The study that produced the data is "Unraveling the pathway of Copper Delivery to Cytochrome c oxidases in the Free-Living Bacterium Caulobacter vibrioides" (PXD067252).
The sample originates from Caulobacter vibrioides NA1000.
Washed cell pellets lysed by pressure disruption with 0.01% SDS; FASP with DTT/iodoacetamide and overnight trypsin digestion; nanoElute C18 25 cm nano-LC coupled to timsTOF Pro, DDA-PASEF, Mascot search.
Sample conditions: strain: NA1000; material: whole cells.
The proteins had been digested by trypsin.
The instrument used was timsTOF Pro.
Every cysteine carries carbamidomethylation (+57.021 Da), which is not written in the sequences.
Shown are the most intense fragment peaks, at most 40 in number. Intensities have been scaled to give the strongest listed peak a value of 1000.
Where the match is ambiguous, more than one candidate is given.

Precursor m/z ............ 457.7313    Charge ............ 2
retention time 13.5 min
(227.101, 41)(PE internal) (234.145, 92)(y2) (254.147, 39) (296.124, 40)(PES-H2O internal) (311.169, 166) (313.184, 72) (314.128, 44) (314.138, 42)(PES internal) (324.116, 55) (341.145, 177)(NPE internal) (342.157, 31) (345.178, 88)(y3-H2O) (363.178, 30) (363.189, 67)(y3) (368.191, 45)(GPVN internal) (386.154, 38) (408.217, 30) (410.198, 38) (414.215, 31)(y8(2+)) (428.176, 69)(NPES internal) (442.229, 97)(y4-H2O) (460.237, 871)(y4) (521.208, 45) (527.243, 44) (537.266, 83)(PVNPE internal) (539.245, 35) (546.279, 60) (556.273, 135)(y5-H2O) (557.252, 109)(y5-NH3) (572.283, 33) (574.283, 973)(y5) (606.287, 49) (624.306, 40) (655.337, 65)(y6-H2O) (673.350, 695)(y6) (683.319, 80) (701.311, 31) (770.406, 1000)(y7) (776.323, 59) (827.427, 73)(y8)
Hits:
  SGPVNPESK, confident
PTMs: none | Theoretical neutral mass: 913.4505 Da | Error: -2.7 ppm | Share of listed intensity explained: 82% | Bonds covered: 7 of 8 | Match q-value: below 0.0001 | Organism: Caulobacter vibrioides | Precursor neutral mass: 913.448 Da | Order not shown by the fragments: S8-K9